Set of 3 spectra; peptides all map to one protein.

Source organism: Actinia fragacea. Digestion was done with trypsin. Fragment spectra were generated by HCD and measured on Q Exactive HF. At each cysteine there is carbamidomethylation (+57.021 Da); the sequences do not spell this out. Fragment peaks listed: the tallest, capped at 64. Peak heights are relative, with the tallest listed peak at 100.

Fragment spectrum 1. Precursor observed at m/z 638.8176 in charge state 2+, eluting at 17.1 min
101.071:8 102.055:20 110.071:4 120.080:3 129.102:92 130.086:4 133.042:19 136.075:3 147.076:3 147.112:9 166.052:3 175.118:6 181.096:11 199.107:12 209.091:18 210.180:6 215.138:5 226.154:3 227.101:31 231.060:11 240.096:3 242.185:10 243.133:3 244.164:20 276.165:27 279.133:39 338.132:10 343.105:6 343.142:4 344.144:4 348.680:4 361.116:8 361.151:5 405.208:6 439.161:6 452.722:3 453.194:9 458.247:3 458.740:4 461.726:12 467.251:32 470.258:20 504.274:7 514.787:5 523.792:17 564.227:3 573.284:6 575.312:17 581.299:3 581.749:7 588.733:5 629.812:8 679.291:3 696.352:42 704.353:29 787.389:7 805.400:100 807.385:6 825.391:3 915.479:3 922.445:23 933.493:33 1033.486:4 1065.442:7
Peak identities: 805.400 y7 | 933.493 y8 | 467.251 y8++ | 704.353 y6 | 276.165 y2 | 102.055 Imm-E | 523.792 y9++ | 575.312 y5 | 231.060 b2 | 629.812 precursor-H2O++ | 787.389 y7-H2O | 504.274 y4 | 573.284 b5 | 175.118 y1 | 405.208 y3 | 514.787 y9-H2O++ | 458.740 y8-NH3++ | 344.144 b3 | 458.247 y8-H2O++ | 915.479 y8-H2O
Ranking:
#1 DDIKTEAVETR - 0.99

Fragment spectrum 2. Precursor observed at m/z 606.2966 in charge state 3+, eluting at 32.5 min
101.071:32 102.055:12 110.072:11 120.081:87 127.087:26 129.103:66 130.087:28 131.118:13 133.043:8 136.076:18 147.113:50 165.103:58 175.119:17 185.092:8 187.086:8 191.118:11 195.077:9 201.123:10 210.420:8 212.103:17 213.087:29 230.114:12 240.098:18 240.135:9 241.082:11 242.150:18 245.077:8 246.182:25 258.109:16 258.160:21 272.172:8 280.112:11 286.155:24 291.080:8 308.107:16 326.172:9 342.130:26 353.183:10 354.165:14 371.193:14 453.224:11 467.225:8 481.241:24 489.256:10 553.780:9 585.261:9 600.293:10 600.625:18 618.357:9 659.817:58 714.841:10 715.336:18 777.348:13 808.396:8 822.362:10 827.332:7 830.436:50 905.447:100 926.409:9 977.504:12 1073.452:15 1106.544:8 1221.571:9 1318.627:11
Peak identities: 120.081 Imm-F | 129.103 y1-H2O | 659.817 y11++ | 830.436 y7 | 147.113 y1 | 101.071 a1 | 213.087 int. PD | 130.087 y1-NH3 | 342.130 int. PDE | 246.182 y2 | 481.241 b4-H2O | 242.150 int. LQ | 715.336 y12-NH3++ | 240.098 b2-H2O | 600.625 precursor-NH3+++ | 258.109 b2 | 354.165 b3-NH3 | 371.193 b3 | 777.348 b13-H2O++ | 102.055 Imm-E | 230.114 a2 | 977.504 y8 | 241.082 b2-NH3 | 1318.627 y11 | 714.841 y12-H2O++ | 600.293 precursor-H2O+++ | 489.256 y8++ | 353.183 b3-H2O | 822.362 b7-H2O | 553.780 y9++ | 585.261 int. PDRSE | 618.357 y5 | 1221.571 y10 | 185.092 int. PD-CO | 1106.544 y9 | 245.077 int. DE
Ranking:
#1 QELQPDEFPDRSEVK - 0.99

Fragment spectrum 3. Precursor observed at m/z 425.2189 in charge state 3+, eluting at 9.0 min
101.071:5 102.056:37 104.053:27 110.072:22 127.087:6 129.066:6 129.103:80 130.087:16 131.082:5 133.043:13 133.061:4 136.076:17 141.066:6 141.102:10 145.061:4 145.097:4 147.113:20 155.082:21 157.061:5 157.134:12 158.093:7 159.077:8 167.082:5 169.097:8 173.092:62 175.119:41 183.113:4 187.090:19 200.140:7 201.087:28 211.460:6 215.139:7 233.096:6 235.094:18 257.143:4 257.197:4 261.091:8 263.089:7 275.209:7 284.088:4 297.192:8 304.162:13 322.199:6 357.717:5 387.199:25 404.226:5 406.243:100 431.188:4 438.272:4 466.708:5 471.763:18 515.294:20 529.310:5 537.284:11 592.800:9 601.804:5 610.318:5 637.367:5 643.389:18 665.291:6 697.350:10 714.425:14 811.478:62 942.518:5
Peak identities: 406.243 y7++ | 173.092 a2 | 811.478 y7 | 175.119 y1 | 102.056 Imm-E | 201.087 b2 | 104.053 Imm-M | 387.199 y3 | 515.294 y4 | 643.389 y5 | 471.763 y8++ | 235.094 int. MM-CO | 714.425 y6 | 537.284 y9++ | 141.102 int. PA-CO | 592.800 y10-H2O++ | 169.097 int. PA | 261.091 int. EM | 297.192 int. PAK | 200.140 int. AK | 158.093 y1-NH3 | 263.089 int. MM | 322.199 y5++ | 233.096 int. EM-CO | 601.804 y10++ | 357.717 y6++ | 637.367 int. PAKKPD | 942.518 y8 | 257.197 int. KK
Ranking:
#1 AEMMPAKKPDR - 0.99

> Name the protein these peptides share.
Microtubule-associated protein futsch-like (LOC116298974, A0A6P8ICI1, Actinia tenebrosa).

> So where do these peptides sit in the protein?
QELQPDEFPDRSEVK (38-52), AEMMPAKKPDR (191-201), DDIKTEAVETR (303-313).

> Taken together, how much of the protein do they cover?
Coverage: 37 of 348 residues, 11%.